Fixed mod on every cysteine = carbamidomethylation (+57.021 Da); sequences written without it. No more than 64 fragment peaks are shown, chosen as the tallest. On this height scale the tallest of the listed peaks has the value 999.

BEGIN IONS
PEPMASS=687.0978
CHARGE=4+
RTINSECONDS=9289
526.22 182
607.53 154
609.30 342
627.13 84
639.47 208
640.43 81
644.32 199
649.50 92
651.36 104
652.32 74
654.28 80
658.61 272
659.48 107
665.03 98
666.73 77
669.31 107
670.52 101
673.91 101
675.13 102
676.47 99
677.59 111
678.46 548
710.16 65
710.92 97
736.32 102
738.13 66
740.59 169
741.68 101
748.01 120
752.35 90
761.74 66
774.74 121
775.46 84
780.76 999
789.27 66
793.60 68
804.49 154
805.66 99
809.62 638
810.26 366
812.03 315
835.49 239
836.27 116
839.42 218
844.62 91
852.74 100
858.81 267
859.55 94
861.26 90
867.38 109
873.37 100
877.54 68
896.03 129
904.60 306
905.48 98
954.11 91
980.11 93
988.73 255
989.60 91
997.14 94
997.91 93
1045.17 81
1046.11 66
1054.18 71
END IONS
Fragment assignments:
526.22  y4
639.47  y5
752.35  y6
839.42  y7
809.62  y22 3+
877.54  y24 3+
867.38  b8
954.11  b18 2+
1054.18  b20 2+
736.32  b7-H2O
904.60  y16 2+ or b17 2+
640.43  y5 M+1
Match: N[Deamidated]GFSPLHLAAQEGHTDMVSLLLEHK, fairly high
PTMs: deamidation on N1
Formula: C121H189N33O38S
Monoisotopic mass: 2744.3592 Da
Mass error: +1.1 ppm
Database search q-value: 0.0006
Protein: Ankyrin-2 (CGI_10019530, K1Q086)
Residues the ladder does not order: G2-F3, S4-L8, A9-V18, L22-K25

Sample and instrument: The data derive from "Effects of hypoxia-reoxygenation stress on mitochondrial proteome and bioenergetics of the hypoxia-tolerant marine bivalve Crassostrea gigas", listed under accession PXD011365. Organism of origin: Magallana gigas. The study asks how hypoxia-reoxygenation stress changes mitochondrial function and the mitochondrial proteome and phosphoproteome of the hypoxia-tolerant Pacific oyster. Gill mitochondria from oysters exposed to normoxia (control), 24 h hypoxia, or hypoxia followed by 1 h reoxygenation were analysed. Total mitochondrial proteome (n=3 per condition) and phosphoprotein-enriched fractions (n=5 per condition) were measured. Sample conditions: material: gill mitochondria; extract: phosphoprotein-enriched mitochondrial proteins. Enzymatic digestion was performed using trypsin. Ion dissociation was performed by CID. Expect fragment mass errors of up to 0.5 m/z.